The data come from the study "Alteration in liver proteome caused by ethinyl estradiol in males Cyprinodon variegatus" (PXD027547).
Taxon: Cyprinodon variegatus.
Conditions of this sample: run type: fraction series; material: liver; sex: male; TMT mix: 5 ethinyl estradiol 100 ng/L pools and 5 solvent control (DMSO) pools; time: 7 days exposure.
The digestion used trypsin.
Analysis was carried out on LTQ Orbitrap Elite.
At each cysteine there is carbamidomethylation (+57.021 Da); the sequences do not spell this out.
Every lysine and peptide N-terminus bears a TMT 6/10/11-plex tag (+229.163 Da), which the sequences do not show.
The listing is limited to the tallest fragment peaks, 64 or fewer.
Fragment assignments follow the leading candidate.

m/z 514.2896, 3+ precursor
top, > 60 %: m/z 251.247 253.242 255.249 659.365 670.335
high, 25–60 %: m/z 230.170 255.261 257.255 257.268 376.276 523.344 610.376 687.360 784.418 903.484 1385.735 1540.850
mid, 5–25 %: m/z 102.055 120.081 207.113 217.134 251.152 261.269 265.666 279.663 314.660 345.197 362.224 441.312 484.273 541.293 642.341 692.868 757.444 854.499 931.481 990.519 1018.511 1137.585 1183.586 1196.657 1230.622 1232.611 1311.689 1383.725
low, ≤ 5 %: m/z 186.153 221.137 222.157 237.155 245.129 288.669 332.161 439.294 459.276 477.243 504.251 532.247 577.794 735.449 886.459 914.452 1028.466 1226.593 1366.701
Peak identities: 659.37 is a4 | 670.34 is b4-NH3 | 1540.85 is p | 610.38 is y3 | 903.48 is a6 | 687.36 is b4 | 376.28 is y1 | 230.17 is whole tag | 784.42 is b5 | 523.34 is y2 | 990.52 is a7 | 541.29 is b3-NH3 | 757.44 is y4 | 120.08 is immonium F | 854.50 is y5 | 931.48 is b6 | 1018.51 is b7 | 251.15 is b2 2+ | 345.20 is b1 | 102.06 is immonium E | 484.27 is b2-NH3 | 279.66 is b3 2+ | 1196.66 is y8 | 914.45 is b6-NH3 | 332.16 is internal PFS
Best hit: DRGEPFSFK (prob. 99%)
Modifications: only the fixed ones
Precursor error: +1.2 ppm
Explained intensity: 49%
Cleavages seen: 8 of 8
Protein's organism: Cyprinodon variegatus
Order taken from the database: none